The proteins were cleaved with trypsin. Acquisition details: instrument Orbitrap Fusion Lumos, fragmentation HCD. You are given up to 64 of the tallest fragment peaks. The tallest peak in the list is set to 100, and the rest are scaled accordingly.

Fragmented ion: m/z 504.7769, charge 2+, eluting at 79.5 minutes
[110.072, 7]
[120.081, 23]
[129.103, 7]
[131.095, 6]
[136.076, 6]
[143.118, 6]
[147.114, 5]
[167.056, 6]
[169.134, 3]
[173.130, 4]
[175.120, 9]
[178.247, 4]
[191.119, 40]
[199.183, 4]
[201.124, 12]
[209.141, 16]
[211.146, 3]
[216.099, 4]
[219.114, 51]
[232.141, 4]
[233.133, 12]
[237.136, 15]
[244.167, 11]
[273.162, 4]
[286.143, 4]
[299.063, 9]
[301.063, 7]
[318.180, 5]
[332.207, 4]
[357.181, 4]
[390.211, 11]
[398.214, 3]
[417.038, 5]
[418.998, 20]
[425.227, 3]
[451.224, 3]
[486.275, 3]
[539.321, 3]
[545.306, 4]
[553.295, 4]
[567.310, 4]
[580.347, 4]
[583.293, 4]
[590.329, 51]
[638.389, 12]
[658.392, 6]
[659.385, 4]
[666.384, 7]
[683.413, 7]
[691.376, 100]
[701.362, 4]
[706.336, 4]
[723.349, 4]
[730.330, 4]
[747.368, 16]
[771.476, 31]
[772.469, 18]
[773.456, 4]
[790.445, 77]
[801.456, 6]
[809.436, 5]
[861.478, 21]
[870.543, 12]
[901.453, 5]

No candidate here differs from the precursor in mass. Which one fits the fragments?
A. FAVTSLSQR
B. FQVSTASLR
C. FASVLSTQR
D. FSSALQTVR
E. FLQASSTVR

(A)
In terms of matched b and y ions, the counts are 8 for A, 2 for B, 4 for C, 2 for D and 2 for E.

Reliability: very high, 99%
Peaks accounted for: 175.120 -> y1 | 390.211 -> y3 | 590.329 -> y5 | 691.376 -> y6 | 790.445 -> y7 | 861.478 -> y8 | 219.114 -> b2 | 318.180 -> b3 | 486.275 -> y4-NH3 | 191.119 -> a2 | 173.130 -> int VT-CO | 201.124 -> int VT | 216.099 -> int SQ | 120.081 -> Imm-F